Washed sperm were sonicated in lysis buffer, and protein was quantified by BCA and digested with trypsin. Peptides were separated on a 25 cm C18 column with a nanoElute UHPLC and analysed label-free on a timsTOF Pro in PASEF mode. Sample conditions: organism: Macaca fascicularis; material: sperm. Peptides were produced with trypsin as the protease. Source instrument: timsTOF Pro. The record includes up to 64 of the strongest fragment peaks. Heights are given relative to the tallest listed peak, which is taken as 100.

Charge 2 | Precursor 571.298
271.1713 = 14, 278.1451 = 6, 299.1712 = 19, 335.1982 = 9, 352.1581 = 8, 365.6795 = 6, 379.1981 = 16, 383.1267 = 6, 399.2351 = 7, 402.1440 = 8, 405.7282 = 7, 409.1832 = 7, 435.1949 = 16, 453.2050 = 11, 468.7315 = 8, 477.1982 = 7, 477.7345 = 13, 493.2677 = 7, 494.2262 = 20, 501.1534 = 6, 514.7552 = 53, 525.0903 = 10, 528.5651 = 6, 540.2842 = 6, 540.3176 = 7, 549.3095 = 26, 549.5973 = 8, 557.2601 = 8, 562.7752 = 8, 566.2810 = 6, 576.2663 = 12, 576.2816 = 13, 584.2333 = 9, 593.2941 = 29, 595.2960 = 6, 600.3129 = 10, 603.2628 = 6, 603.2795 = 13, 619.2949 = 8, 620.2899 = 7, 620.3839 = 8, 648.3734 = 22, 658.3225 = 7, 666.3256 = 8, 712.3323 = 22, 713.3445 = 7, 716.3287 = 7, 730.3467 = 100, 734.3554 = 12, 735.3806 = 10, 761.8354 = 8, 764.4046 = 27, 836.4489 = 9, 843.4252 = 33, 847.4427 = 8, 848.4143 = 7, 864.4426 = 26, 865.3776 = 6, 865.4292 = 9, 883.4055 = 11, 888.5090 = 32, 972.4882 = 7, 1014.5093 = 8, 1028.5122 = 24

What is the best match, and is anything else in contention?
LGQIHVDTMK (99%)

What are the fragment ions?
[(271.1713, "a3"), (299.1712, "b3"), (352.1581, "HVD internal"), (365.6795, "y6++"), (379.1981, "y3"), (453.2050, "HVDT internal"), (477.1982, "y4-NH3"), (477.7345, "y8-NH3++"), (494.2262, "y4"), (514.7552, "y9++"), (549.3095, "b5"), (576.2663, "y5-NH3"), (593.2941, "y5"), (620.3839, "a6"), (648.3734, "b6"), (712.3323, "y6-H2O"), (730.3467, "y6"), (843.4252, "y7"), (847.4427, "b8-NH3"), (864.4426, "b8"), (1028.5122, "y9")]